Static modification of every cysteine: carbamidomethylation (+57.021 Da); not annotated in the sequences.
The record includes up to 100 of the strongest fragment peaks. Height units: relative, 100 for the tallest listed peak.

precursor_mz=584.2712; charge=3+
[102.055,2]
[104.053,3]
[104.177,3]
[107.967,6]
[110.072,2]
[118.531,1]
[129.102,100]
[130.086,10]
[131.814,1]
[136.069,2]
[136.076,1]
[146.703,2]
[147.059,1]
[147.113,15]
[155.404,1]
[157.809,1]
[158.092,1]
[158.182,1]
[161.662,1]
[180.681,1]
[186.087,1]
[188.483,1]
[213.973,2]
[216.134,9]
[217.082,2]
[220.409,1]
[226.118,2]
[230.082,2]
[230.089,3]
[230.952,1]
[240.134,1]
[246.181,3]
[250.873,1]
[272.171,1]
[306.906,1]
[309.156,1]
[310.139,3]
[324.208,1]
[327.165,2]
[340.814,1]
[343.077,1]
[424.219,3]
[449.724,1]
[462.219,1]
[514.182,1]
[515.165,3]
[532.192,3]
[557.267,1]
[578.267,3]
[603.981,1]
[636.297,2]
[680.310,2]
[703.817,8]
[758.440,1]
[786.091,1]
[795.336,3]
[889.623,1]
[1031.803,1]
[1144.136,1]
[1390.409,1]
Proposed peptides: {"ESKPPDSSKDE[Methyl]CMVK": "85%", "ESKPPDSSKD[Methyl]ECMVK": "5%"}
Chemical formula: C71H119N19O28S2
Precursor mass error: +0.2 ppm
Matched peaks, taking the likeliest candidate: 102.06 -> a1; 104.05 -> imm M; 129.10 -> y1-H2O; 130.09 -> y1-NH3; 147.11 -> y1; 217.08 -> b2; 246.18 -> y2; 310.14 -> int PPD; 327.17 -> b3-H2O; 424.22 -> b4-H2O; 462.22 -> y7²⁺; 578.27 -> parent-H2O³⁺; 636.30 -> b6-H2O; 680.31 -> y5; 703.82 -> y12²⁺; 795.34 -> y6

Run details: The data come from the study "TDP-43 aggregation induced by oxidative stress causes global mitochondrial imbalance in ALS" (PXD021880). Organism(s): Mus musculus. Protein digestion was performed with trypsin. MS instrument: Q Exactive HF. Note that fragments of known charge are reported as if singly charged.